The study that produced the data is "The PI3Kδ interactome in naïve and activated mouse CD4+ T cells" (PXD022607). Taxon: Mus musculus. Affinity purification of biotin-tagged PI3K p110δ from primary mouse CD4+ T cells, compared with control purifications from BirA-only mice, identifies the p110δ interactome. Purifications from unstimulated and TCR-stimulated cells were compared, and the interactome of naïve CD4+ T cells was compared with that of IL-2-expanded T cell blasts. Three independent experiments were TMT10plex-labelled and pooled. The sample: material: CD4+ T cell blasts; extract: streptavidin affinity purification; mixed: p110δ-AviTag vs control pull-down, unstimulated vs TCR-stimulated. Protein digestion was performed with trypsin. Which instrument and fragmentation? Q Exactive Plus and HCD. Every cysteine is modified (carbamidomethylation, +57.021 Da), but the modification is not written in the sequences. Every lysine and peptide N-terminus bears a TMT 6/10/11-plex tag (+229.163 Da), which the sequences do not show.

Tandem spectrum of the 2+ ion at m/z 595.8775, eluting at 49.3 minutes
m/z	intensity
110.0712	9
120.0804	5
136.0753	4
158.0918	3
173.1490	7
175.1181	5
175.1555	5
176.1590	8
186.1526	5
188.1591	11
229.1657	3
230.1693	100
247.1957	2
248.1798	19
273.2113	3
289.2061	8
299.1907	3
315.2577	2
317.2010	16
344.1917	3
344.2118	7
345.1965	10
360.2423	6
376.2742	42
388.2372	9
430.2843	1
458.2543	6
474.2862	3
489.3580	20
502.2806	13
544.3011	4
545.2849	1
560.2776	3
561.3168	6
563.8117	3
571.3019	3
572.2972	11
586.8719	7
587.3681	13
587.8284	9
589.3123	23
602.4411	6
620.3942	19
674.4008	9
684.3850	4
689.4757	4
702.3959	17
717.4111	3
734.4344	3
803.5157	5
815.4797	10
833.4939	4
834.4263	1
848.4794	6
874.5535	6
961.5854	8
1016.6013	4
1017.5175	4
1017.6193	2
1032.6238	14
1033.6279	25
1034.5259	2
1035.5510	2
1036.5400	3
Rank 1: SANSILK (0.99)
Theoretical neutral mass: 1189.7436 Da
Share of listed intensity explained: 57%
Measured neutral mass: 1189.740 Da
Assigned peaks: whole tag 230.1693; y1 376.2742; b4 589.3123; y2 489.3580; b5 702.3959; b1 317.2010; parent-17^2+ 587.3681; b3 502.2806; b6 815.4797; b2 388.2372; a5 674.4008; a1 289.2061; parent-18^2+ 586.8719; a4 561.3168; y6 874.5535; y3 602.4411; a2 360.2423; y5 803.5157; y4 689.4757; b5-18 684.3850; b4-18 571.3019; a3 474.2862